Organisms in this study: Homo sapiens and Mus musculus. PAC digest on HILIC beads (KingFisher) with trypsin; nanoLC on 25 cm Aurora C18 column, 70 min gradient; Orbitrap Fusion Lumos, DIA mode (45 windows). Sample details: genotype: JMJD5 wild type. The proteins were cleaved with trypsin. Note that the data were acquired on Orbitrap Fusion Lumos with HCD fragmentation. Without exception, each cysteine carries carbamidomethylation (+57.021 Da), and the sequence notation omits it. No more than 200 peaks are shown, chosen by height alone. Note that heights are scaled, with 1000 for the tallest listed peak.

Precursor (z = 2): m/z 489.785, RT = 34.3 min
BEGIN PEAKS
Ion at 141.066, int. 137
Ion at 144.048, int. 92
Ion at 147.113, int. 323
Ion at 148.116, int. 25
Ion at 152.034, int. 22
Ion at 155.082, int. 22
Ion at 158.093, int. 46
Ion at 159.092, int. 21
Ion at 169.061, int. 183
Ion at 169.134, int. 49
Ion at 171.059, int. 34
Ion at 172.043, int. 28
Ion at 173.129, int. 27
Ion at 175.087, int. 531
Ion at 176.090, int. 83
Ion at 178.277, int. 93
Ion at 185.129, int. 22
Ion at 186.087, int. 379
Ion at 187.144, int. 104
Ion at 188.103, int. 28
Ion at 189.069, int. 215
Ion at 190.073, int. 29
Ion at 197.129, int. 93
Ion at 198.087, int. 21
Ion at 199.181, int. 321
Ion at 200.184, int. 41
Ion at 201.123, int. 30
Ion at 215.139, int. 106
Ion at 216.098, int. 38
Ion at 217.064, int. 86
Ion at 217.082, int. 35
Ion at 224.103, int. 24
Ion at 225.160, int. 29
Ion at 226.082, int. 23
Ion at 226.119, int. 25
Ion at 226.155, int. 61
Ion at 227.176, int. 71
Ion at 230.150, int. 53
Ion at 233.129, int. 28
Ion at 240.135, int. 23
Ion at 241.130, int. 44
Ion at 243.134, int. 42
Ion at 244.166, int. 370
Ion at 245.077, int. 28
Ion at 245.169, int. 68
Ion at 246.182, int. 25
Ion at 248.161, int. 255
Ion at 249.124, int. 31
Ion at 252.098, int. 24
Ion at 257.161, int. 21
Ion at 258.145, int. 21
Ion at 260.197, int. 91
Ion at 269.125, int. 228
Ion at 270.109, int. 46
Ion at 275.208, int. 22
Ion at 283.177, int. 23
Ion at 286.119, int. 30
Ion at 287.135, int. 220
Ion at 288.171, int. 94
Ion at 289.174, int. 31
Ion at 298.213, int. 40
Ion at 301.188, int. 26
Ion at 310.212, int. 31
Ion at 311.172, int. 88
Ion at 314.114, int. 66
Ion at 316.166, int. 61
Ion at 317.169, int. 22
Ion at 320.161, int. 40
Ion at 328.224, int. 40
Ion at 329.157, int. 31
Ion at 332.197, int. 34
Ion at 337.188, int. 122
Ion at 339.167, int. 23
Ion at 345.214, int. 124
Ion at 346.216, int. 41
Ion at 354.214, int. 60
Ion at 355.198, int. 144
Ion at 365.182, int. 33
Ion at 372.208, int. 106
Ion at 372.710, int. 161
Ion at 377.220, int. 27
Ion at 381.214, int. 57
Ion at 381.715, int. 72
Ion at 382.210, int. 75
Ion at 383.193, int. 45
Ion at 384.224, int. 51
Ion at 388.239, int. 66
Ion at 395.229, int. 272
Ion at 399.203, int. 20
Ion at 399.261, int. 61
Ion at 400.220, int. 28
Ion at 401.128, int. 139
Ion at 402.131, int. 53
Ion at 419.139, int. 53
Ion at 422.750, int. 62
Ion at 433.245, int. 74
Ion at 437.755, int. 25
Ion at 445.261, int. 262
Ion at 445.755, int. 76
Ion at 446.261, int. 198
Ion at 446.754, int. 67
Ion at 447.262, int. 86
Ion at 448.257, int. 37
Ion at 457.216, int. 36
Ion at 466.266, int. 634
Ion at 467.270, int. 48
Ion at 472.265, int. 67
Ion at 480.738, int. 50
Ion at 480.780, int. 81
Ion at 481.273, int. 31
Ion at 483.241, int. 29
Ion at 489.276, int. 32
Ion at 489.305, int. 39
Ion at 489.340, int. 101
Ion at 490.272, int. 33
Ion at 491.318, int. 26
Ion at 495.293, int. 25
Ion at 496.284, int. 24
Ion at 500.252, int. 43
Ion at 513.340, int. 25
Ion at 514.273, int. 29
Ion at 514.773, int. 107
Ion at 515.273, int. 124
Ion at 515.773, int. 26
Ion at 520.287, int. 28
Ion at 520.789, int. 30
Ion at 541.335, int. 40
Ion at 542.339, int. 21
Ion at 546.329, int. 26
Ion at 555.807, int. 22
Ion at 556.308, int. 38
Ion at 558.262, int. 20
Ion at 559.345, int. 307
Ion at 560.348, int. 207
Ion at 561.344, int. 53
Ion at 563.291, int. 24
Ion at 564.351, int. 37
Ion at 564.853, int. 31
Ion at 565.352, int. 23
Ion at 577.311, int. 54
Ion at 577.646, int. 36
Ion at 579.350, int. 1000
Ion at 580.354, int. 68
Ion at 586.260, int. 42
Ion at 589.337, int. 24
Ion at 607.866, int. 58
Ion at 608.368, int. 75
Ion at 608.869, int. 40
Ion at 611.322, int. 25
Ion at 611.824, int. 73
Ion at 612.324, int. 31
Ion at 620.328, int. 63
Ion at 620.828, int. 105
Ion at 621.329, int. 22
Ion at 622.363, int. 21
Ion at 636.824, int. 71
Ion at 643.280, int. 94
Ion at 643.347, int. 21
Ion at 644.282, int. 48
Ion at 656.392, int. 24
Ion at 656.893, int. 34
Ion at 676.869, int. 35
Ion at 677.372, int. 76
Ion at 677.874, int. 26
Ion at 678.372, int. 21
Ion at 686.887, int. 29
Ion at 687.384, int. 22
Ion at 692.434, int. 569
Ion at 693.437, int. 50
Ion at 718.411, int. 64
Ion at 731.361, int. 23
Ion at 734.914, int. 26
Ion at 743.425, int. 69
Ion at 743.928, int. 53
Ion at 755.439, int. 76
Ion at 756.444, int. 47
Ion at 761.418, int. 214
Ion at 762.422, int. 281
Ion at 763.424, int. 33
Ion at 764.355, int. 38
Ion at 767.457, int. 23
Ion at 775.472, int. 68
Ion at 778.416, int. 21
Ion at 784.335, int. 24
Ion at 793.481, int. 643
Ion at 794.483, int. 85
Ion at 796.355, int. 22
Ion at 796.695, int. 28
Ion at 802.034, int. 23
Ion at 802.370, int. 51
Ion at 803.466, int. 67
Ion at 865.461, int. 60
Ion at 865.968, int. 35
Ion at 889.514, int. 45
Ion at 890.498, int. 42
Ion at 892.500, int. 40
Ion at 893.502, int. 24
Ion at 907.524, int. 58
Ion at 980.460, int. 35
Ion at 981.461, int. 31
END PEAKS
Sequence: ANTLIAFTK (near certain, 99%)
PTMs: none
Calculated mass: 977.5546 Da
Share of listed intensity explained: 45%
Cleavages seen: 8 of 8
Residues whose order the peaks leave open: none
What each peak is:
y1: 147.113
y2: 248.161
y3: 395.229
y4: 466.266
y5: 579.350
y6: 692.434
y7: 793.481
y8: 907.524
b2: 186.087
b3: 287.135
b4: 400.220
y2-H2O: 230.150
y3-H2O: 377.220
y4-H2O: 448.257
y5-H2O: 561.344
y7-H2O: 775.472
y7-H2O^2+: 388.239
y8-H2O: 889.514
y8-NH3: 890.498
y8-H2O^2+: 445.261
y8-NH3^2+: 445.755
b2-NH3: 169.061
b3-H2O: 269.125
b3-NH3: 270.109
b4-H2O: 382.210
b4-NH3: 383.193
b5-H2O: 495.293
a2: 158.093
precursor-H2O^2+: 480.780
precursor-NH3^2+: 481.273
internal IA: 185.129
internal TL-CO: 187.144
internal NT-CO: 188.103
internal TL-H2O: 197.129
internal NT-H2O: 198.087
internal LI-CO: 199.181
internal TL: 215.139
internal NT: 216.098
internal LI: 227.176
internal FT: 249.124
internal LIA: 298.213
internal TLI-H2O: 310.212
internal AFT: 320.161
internal TLI: 328.224
internal IAF: 332.197
internal TLIA: 399.261
internal IAFT: 433.245
y1 isotope: 148.116
internal LI-CO isotope: 200.184
y4 isotope: 467.270
y5 isotope: 580.354
y6 isotope: 693.437
y7 isotope: 794.483